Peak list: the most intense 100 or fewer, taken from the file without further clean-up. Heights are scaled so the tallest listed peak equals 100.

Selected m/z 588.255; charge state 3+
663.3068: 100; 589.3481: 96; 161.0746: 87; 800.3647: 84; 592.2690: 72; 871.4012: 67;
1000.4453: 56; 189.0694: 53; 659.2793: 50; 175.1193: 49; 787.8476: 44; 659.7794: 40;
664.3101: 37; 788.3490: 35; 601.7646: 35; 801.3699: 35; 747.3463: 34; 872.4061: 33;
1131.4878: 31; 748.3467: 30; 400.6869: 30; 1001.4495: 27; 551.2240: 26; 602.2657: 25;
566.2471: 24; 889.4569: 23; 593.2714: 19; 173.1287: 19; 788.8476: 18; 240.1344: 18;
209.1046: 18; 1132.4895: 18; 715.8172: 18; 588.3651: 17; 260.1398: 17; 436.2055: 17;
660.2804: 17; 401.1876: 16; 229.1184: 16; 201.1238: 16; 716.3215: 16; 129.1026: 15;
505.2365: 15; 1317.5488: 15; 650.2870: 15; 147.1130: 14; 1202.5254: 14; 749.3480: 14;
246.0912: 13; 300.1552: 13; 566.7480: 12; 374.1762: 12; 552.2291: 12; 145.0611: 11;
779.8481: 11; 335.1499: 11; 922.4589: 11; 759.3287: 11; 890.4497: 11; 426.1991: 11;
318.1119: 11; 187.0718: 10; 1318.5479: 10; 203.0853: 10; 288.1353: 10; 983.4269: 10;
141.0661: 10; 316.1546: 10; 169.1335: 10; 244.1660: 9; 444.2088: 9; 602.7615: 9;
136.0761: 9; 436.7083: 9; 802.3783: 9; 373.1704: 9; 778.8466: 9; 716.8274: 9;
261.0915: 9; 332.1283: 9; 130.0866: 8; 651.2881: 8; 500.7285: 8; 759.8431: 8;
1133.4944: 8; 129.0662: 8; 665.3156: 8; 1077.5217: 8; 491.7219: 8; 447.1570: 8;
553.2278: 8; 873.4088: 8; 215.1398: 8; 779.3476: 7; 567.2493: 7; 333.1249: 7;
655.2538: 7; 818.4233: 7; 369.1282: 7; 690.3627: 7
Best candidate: GMGSLDAMEAHASSQDR
Est. probability: 99%
Other candidates: -
PTMs: none; Chemical formula: C68H111N23O28S2; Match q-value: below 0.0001; Order taken from the database: G1-M2, S14-D16
Ions assigned: internal GS 145.0611 | a2+ 161.0746 | internal SL-CO 173.1287 | y1+ 175.1193 | internal DA 187.0718 | b2+ 189.0694 | internal SL 201.1238 | internal AM 203.0853 | internal AH 209.1046 | internal LD 229.1184 | b3+ 246.0912 | internal ME 261.0915 | internal LDA 300.1552 | internal DAM 318.1119 | internal AME 332.1283 | b4+ 333.1249 | internal GSLD 373.1704 | y7++ 400.6869 | y7++ 13C 401.1876 | y8++ 436.2055 | y8++ 13C 436.7083 | internal DAME 447.1570 | y9-H2O++ 491.7219 | y9++ 500.7285 | y4+ 505.2365 | y10++ 566.2471 | y10++ 13C 566.7480 | y10++ 13C2 567.2493 | y5+ 592.2690 | y5+ 13C 593.2714 | y11++ 601.7646 | y11++ 13C 602.2657 | y12++ 659.2793 | y12++ 13C 659.7794 | y12++ 13C2 660.2804 | y6+ 663.3068 | y6+ 13C 664.3101 | y6+ 13C2 665.3156 | y13++ 715.8172 | y13++ 13C 716.3215 | y13++ 13C2 716.8274 | y15-H2O++ 778.8466 | y15-H2O++ 13C 779.3476 | y15-H2O++ 13C2 779.8481 | y15++ 787.8476 | y15++ 13C 788.3490 | y15++ 13C2 788.8476 | y7+ 800.3647 | y7+ 13C 801.3699 | y7+ 13C2 802.3783 | y8+ 871.4012 | y8+ 13C 872.4061 | y8+ 13C2 873.4088 | y9-NH3+ 983.4269 | y9+ 1000.4453 | y9+ 13C 1001.4495 | y10+ 1131.4878 | y10+ 13C 1132.4895 | y10+ 13C2 1133.4944 | y11+ 1202.5254 | y12+ 1317.5488 | y12+ 13C 1318.5479

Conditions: The runs appear to be proteomic (1 µg total) injections of what may be sand samples, possibly extracted with acetic acid. They fall into two groups (e1 and e2) with three runs each. Apparently 1 µg total protein injected on a Q Exactive with a 12 cm column at room temperature; acetic acid may have been used in extraction. Digestion of the proteins employed trypsin. How were the ions fragmented? By HCD.